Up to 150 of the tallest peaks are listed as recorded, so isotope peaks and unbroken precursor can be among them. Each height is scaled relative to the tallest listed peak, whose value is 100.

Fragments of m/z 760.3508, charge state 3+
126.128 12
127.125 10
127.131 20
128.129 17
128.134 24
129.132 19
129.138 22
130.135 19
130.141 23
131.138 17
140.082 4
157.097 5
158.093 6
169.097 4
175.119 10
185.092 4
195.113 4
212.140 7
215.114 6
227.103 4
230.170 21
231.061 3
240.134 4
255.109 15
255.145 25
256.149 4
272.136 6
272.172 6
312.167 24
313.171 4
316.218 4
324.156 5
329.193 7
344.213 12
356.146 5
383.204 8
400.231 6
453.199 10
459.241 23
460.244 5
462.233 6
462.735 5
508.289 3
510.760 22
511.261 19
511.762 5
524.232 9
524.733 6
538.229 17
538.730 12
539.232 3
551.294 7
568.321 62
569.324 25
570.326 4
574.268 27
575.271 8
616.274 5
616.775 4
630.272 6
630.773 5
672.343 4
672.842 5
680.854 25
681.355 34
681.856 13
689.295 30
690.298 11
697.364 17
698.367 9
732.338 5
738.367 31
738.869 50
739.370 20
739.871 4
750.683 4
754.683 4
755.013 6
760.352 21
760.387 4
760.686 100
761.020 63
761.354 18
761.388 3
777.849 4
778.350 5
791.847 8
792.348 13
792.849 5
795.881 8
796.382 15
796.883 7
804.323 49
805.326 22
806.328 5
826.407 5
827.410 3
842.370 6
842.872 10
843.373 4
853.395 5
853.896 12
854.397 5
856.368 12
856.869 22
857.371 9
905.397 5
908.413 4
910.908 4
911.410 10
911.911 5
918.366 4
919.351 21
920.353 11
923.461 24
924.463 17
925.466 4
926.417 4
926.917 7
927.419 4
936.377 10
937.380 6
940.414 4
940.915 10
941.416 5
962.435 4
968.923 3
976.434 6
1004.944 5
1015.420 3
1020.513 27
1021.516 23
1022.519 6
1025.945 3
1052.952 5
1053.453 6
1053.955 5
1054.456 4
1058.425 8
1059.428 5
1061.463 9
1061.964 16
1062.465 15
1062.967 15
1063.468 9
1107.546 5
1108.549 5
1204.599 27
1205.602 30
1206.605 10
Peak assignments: y(1) +R at 175.12; y(2) +P at 272.17; y(3) +G at 329.19; y(4) +A at 400.23; y(6) +PA at 568.32; y(7) +E at 697.36; y(8) +E at 826.41; y(9) +P at 923.46; y(9)^2+ at 462.23; y(10) +P at 1020.51; y(10)^2+ at 510.76; y(11) +S at 1107.55; y(12) +P at 1204.60; y(13)^2+ +R at 680.85; y(14)^2+ +D at 738.37; y(15)^2+ +D at 795.88; y(16)^2+ +D at 853.40; y(17)^2+ +D at 910.91; b(1) +[TMT6plex]-N at 344.21; b(2) +D at 459.24; b(3) +D at 574.27; b(4) +D at 689.30; b(5) +D at 804.32; b(6) +D at 919.35; b(7)^2+ +R at 538.23; b(9)^2+ +PS at 630.27; b(12)^2+ +PPE at 791.85; b(13)^2+ +E at 856.37; b(15)^2+ +PA at 940.41; y(1)-17 at 158.09; y(2)-17 at 255.15; y(3)-17 at 312.17; y(4)-17 at 383.20; y(6)-17 at 551.29; y(13)-17^2+ at 672.34; b(7)-17 at 1058.43; a(1) at 316.22; parent-17^3+ at 754.68; parent^3+ at 760.35; internal PS-28 at 157.10; internal PA at 169.10; internal PS at 185.09; internal PP at 195.11; internal PE at 227.10; internal DD at 231.06; internal PAA at 240.13; internal DR at 272.14; internal PPE at 324.16; internal PEE at 356.15; internal PPEE at 453.20; tag ion at 230.17; tag reporter at 126.13; tag reporter at 127.13; tag reporter at 127.13; tag reporter at 128.13; tag reporter at 128.13; tag reporter at 129.13; tag reporter at 129.14; tag reporter at 130.14; tag reporter at 130.14; tag reporter at 131.14; y(2)-17 isotope at 256.15; y(3)-17 isotope at 313.17; b(2) isotope at 460.24; y(9)^2+ isotope at 462.74; y(10)^2+ isotope at 511.26; y(10)^2+ 2nd isotope at 511.76; b(7)^2+ isotope at 538.73; b(7)^2+ 2nd isotope at 539.23; y(6) isotope at 569.32; y(6) 2nd isotope at 570.33; b(3) isotope at 575.27; b(9)^2+ isotope at 630.77; y(13)-17^2+ isotope at 672.84; y(13)^2+ isotope at 681.36; y(13)^2+ 2nd isotope at 681.86; b(4) isotope at 690.30; y(7) isotope at 698.37; y(14)^2+ isotope at 738.87; y(14)^2+ 2nd isotope at 739.37; y(14)^2+ 3rd isotope at 739.87; parent-17^3+ isotope at 755.01; b(12)^2+ isotope at 792.35; b(12)^2+ 2nd isotope at 792.85; y(15)^2+ isotope at 796.38; y(15)^2+ 2nd isotope at 796.88; b(5) isotope at 805.33; b(5) 2nd isotope at 806.33; y(8) isotope at 827.41; b(13)^2+ isotope at 856.87; b(13)^2+ 2nd isotope at 857.37; b(6) isotope at 920.35; y(9) isotope at 924.46; y(9) 2nd isotope at 925.47; b(15)^2+ isotope at 940.92; b(15)^2+ 2nd isotope at 941.42; y(10) isotope at 1021.52; y(10) 2nd isotope at 1022.52; b(7)-17 isotope at 1059.43; y(11) isotope at 1108.55; y(12) isotope at 1205.60; y(12) 2nd isotope at 1206.61
Putative peptide: [TMT6plex]-NDDDDDRPSPPEEPAAGPR
Probability correct: 99%
Modified residues: a TMT 6/10/11-plex tag on the N-terminus | Molecular formula: C90[13C]4H144N27[15N]O38 | Theoretical neutral mass: 2278.0301 Da | Error: +0.2 ppm | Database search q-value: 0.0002 | Protein match: Proteasome subunit alpha type-1 (Prosalpha6, P12881) | Protein positions: 249-267 | Taxon: Drosophila melanogaster | Measured neutral mass: 2278.031 Da

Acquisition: The sample originates from Drosophila melanogaster. Sample details: run type: fraction series; strain: w1118; material: thorax (skeletal muscle), male; mixed conditions: age 1 week and 8 weeks; fraction: 8. Protease used: trypsin. Instrument: Orbitrap Fusion (fragmentation by HCD).